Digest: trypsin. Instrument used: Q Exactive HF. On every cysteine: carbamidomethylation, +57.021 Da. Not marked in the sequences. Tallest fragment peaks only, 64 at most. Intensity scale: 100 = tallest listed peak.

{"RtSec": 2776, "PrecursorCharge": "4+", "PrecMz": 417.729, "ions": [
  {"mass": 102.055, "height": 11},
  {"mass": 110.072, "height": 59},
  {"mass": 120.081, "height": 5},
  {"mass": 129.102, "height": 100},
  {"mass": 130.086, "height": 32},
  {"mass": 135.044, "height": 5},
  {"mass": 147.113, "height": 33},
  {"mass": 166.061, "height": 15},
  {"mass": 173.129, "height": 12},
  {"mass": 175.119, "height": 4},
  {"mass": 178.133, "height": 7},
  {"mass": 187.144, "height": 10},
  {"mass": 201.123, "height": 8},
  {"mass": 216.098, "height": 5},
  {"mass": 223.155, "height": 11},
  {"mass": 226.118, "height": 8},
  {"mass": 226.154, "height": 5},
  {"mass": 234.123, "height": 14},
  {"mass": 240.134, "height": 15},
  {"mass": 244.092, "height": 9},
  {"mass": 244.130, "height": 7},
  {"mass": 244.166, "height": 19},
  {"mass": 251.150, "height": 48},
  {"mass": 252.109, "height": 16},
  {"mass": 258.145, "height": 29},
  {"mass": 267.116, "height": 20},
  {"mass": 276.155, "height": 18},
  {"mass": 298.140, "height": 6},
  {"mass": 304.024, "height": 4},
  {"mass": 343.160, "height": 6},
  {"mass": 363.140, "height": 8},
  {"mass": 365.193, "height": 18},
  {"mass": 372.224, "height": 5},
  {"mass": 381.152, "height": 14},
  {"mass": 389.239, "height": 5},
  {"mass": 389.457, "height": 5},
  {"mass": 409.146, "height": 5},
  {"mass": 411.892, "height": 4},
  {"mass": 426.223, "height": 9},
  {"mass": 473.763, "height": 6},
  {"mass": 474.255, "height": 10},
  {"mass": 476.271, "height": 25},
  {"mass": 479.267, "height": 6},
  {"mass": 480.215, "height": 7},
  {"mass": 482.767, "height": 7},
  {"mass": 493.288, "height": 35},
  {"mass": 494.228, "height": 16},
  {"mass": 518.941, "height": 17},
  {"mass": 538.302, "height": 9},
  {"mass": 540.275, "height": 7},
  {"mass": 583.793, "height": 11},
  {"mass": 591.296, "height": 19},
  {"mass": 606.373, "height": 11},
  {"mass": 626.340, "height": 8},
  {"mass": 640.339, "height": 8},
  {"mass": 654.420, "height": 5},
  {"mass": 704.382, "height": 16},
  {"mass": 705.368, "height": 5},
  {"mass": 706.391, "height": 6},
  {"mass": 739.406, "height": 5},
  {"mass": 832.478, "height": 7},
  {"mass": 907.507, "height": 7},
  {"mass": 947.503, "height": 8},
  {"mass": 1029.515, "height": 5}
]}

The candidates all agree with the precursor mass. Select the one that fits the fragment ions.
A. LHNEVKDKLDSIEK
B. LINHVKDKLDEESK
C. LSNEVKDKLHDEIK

A, peptide LHNEVKDKLDSIEK. For the b and y ions, the match counts are 15 for A, 2 for B and 5 for C.

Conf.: confident
Ion assignments:
* 147.11 = y1
* 276.16 = y2
* 389.24 = y3
* 476.27 = y4
* 591.30 = y5
* 704.38 = y6
* 832.48 = y7
* 947.50 = y8
* 474.26 = y8++
* 538.30 = y9++
* 518.94 = y13+++
* 389.46 = y13++++
* 251.15 = b2
* 365.19 = b3
* 482.77 = b8++
* 640.34 = b11++
* 129.10 = y1-H2O
* 130.09 = y1-NH3
* 258.15 = y2-H2O
* 473.76 = b8-H2O++
* 223.16 = a2
* 173.13 = int. SI-CO
* 201.12 = int. SI
* 216.10 = int. NE-CO
* 244.09 = int. NE
* 244.13 = int. KD
* 252.11 = int. HN
* 343.16 = int. NEV
* 363.14 = int. HNE-H2O
* 372.22 = int. KDK
* 381.15 = int. HNE
* 102.06 = imm(E)
* 110.07 = imm(H)